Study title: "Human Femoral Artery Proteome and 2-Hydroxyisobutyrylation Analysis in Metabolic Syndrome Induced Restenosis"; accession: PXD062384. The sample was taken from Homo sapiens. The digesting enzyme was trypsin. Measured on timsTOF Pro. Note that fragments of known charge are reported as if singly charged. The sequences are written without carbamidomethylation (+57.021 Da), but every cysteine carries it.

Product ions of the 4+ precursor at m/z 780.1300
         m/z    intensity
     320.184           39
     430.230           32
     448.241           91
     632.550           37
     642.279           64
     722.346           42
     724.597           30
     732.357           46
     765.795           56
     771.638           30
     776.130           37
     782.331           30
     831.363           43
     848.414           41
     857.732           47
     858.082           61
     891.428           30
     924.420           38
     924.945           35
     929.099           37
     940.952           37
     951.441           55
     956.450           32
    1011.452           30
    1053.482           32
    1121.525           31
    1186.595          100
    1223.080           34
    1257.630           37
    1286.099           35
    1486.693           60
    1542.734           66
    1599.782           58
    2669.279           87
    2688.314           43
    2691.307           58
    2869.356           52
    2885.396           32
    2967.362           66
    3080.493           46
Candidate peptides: {"YGVKPHDIFEANDLFENTNHTQVQSTL": 0.90}
Molecular formula: C138H205N37O46 | Calculated monoisotopic mass: 3116.4839 Da | Bonds covered: 8 of 26 | Taxon: Homo sapiens | Measured neutral mass: 3116.491 Da | Specificity: one end was not made by the enzyme
Peaks accounted for: 320.184 [y3] | 430.230 [y4-H2O] | 448.241 [y4] | 857.732 [b22+++] | 1186.595 [b10] | 1257.630 [b11] | 1286.099 [b22++] | 1486.693 [b13] | 1599.782 [b14] | 2885.396 [b25]